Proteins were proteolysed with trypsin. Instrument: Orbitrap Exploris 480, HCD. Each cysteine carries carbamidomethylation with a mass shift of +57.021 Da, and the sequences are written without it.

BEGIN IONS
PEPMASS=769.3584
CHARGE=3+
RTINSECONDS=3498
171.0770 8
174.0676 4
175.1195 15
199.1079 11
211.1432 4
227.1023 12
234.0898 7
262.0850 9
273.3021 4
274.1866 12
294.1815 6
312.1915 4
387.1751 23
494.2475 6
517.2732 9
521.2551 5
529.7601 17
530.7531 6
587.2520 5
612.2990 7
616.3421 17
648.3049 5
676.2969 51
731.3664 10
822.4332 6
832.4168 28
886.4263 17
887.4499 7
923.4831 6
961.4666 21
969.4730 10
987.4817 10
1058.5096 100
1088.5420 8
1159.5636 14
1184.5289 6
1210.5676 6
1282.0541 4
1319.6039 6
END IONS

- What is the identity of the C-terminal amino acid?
  R, arginine.

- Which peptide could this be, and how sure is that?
  KVM(ox)DDAPLTCTPETDVNEVR (prob. 99%)

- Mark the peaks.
  y1 (175.1195); y2 (274.1866); y4 (517.2732); y5 (616.3421); y6 (731.3664); y7 (832.4168); y8 (961.4666); y9 (1058.5096); y9++ (529.7601); y10 (1159.5636); y11 (1319.6039); b6 (676.2969); b7++ (387.1751); b8 (886.4263); b9 (987.4817); b9++ (494.2475); y9-NH3++ (521.2551); b2-NH3 (211.1432); b5-H2O (587.2520); b6-CH4SO (612.2990); b8-CH4SO (822.4332); b9-CH4SO (923.4831); b9-H2O (969.4730); a6 (648.3049); internal TP (199.1079); internal PE (227.1023); internal TC-CO (234.0898); internal TC (262.0850); internal PLT-H2O (294.1815); internal PLT (312.1915)

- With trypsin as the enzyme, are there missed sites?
  The number of missed sites is 1: after K1.

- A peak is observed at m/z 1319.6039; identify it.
  m/z 1319.6039 corresponds to y11, i.e. the last 11 residues (CTPETDVNEVR), charge 1+.